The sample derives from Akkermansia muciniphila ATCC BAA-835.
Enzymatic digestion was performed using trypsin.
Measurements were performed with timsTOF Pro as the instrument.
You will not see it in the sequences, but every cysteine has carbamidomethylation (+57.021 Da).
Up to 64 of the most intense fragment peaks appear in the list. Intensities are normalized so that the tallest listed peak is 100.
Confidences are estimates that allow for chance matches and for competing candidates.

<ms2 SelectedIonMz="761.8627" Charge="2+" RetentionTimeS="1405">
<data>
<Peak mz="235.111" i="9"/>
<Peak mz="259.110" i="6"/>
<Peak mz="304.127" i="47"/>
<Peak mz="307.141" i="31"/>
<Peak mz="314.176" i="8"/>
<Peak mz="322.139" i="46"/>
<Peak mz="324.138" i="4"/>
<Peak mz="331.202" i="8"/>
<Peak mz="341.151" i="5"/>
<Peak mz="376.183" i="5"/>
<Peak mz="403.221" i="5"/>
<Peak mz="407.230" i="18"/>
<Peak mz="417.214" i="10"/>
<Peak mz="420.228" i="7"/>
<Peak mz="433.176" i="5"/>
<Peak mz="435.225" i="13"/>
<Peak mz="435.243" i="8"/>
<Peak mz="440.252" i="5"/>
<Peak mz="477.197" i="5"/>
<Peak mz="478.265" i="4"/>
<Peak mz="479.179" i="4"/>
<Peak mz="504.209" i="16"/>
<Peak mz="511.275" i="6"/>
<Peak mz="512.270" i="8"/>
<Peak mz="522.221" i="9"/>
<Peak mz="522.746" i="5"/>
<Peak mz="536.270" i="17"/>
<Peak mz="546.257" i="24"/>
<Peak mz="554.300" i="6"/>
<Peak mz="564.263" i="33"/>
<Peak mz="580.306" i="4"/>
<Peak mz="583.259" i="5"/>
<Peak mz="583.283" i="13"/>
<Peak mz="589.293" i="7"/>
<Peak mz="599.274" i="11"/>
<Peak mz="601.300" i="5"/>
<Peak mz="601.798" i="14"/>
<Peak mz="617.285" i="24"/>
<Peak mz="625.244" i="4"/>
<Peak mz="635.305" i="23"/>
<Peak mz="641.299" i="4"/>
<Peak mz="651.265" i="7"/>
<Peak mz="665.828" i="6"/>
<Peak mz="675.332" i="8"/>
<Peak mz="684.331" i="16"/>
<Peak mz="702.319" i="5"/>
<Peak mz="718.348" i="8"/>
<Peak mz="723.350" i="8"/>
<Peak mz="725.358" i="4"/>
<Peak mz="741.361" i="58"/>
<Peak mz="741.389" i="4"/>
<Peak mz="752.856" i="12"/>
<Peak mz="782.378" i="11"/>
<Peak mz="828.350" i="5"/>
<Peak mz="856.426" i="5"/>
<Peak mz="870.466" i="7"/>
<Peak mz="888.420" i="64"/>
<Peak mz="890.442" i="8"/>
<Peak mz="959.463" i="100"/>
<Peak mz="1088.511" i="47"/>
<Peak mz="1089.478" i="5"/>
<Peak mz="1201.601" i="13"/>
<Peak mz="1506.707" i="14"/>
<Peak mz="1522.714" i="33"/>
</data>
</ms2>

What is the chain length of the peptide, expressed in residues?
A total of 13 residues.

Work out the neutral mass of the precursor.
1521.711 Da. Working: subtract the proton mass 1.00728 from the m/z, then multiply by 2.

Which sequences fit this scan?
SSFIEAFGTYLCK, probability 99%

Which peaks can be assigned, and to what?
304.127: b3-H2O, 307.141: y2, 322.139: b3, 407.230: a4, 417.214: b4-H2O, 420.228: y3, 435.225: b4, 536.270: a5, 546.257: b5-H2O, 564.263: b5, 583.283: y4, 601.300: y10++, 617.285: b6-H2O, 635.305: b6, 665.828: y11-H2O++, 684.331: y5, 718.348: y12++, 723.350: y6-H2O, 741.361: y6, 752.856: parent-H2O++, 782.378: b7, 888.420: y7, 959.463: y8, 1088.511: y9, 1201.601: y10, 1522.714: parent

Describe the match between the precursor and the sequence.
The error is -4.3 ppm, given a calculated m/z of 761.8660.

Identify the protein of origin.
LAO/AO transport system ATPase (Amuc_2020, B2UP59), residues 75 to 87.

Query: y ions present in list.
y2, y3, y4, y5, y6, y7, y8, y9, y10 and y12.

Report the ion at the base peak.
It is y8 at m/z 959.463: the last 8 residues (AFGTYLCK), charge 1+.